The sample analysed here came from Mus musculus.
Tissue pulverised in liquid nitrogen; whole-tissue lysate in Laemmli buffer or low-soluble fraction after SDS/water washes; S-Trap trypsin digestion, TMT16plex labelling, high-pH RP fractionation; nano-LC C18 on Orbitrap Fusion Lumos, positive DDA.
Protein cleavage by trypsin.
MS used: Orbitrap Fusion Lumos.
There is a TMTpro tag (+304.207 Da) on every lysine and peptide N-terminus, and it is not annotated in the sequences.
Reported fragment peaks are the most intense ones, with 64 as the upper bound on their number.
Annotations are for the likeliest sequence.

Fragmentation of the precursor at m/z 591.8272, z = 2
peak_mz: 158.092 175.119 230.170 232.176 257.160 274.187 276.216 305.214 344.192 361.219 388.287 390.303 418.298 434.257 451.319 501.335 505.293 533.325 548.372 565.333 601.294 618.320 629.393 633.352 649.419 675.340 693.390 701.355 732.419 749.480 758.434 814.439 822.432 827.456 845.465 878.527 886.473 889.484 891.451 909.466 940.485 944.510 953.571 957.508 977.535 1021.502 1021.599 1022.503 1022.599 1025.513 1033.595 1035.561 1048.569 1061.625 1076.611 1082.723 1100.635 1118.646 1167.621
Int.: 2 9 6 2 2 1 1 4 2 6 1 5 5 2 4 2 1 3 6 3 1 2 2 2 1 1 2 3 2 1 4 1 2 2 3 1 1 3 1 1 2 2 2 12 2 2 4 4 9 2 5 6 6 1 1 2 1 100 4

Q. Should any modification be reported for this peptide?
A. Yes, list oxidation on M2.

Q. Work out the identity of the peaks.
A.
mz,ion
175.119,y(1)
274.187,y(2)
361.219,y(3)
618.320,y(5)
418.298,b(1)
565.333,b(2)
693.390,b(3)
822.432,b(4)
909.466,b(5)
158.092,y(1)-NH3
257.160,y(2)-NH3
344.192,y(3)-NH3
601.294,y(5)-NH3
701.355,y(6)-CH4SO
501.335,b(2)-CH4SO
629.393,b(3)-CH4SO
758.434,b(4)-CH4SO
845.465,b(5)-CH4SO
891.451,b(5)-H2O
390.303,a(1)
305.214,whole tag

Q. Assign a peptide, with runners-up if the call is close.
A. LM(+15.99)QESVR, confident

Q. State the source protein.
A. DnaJ homolog subfamily C member 11 (Dnajc11, Q5U458), residues 444 to 450.

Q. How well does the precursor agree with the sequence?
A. The error is 0.0 ppm, given a calculated m/z of 591.8272.

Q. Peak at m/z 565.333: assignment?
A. m/z 565.333 is assigned as b(2), that is, the first 2 residues (LM), charge 1+.

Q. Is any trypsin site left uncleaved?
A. No.